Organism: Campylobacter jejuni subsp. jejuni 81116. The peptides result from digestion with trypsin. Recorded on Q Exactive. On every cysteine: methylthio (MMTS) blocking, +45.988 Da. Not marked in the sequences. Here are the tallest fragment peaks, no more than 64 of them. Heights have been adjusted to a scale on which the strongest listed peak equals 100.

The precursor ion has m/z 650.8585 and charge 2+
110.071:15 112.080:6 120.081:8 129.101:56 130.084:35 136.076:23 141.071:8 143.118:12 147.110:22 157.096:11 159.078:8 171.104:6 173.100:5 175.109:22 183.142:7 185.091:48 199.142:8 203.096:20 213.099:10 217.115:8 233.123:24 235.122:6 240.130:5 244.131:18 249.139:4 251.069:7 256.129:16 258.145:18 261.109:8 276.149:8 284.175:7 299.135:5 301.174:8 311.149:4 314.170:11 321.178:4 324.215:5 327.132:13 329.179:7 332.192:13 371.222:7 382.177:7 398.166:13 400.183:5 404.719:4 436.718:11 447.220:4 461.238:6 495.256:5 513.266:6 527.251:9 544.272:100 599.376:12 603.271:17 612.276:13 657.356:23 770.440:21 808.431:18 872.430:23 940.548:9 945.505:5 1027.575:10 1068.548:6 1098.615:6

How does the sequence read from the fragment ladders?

The precursor's neutral mass is 1299.702 Da, given m/z 650.8585 and charge 2+.

y ions in order from the C-terminus, measured from water plus a proton (19.018):
y 332.192: +313.174 = an unread stretch
y 447.220: +115.028 = D
y 544.272: +97.052 = P
y 657.356: +113.084 = L/I
y 770.440: +113.084 = L/I
y 940.548: +170.108 = perhaps A + V, or G + L/I (order unknown)
y 1027.575: +87.027 = S
y 1098.615: +71.040 = A
What is left from the last y ion to MH+: 202.09 = perhaps A + M, or T + T (order unknown)

Result: [202.09]AS[170.108]LLPD[313.174], incomplete where a mass is shown. Read L as L or I.

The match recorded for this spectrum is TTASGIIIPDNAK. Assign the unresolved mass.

TT accounts for the 202.09 gap (calc. 202.095).
GI accounts for the 170.108 gap (calc. 170.106).
NAK accounts for the 313.174 gap (calc. 313.175).
Its calculated mass is 1299.703 Da, and the precursor gives 1299.702.

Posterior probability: 99%
Assignments: y1-H2O at 129.101; y1-NH3 at 130.084; a2 at 175.109; b2-H2O at 185.091; b3-H2O at 256.129; internal SGI at 258.145; internal PDN at 327.132; y6++ at 329.179; y3 at 332.192; internal PDNA at 398.166; b5-H2O at 400.183; y4 at 447.220; b6-H2O at 513.266; y5-NH3 at 527.251; y5 at 544.272; y6 at 657.356; y7 at 770.440; y9 at 940.548; y10 at 1027.575; y11 at 1098.615